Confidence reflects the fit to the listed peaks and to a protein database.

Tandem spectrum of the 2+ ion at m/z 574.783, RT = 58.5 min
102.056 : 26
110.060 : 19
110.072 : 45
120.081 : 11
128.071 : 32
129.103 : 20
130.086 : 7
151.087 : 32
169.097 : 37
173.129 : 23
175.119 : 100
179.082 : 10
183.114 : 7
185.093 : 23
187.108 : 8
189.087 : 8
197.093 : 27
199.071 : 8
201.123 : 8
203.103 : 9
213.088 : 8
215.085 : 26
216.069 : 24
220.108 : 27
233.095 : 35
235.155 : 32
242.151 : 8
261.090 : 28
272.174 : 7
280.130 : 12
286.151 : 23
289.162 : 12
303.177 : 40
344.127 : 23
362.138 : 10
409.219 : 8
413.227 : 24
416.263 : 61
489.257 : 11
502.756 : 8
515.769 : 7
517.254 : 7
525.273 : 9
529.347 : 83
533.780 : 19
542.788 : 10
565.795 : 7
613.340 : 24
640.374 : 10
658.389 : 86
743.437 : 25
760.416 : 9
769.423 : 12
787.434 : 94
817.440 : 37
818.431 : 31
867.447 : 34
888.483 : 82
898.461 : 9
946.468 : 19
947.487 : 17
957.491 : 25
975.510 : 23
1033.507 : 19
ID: [Acetyl]-MSTEEIIQR
Certainty: fairly high, 90%
Chemical formula: C47H81N13O18S
Explained intensity: 47%
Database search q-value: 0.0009
Protein match: 26S proteasome regulatory subunit 6A (PSMC3, P17980)
Order not fixed by the main ion series: none
Peak annotations:
y1: 175.12
y2: 303.18
y3: 416.26
y4: 529.35
y5: 658.39
y6: 787.43
y7: 888.48
y8: 975.51
b2: 261.09
b3: 362.14
y2-NH3: 286.15
y5-H2O: 640.37
y6-H2O: 769.42
b3-H2O: 344.13
a2: 233.10
int(ST): 189.09
int(IQ): 242.15
immonium E: 102.06

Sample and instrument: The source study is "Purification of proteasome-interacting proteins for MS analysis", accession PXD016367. Sampled organism(s): Homo sapiens. Sample details: strain: HCT116; material: cells; genotype: PSMD6-EGFP-3xFLAG knock-in (homozygous); treatment: formaldehyde cross-linking 0.2%; extract: anti-FLAG pull-down, FLAG peptide elution. Proteolysis was carried out with trypsin. The fragmentation method was HCD, and the measurements were made on Q Exactive.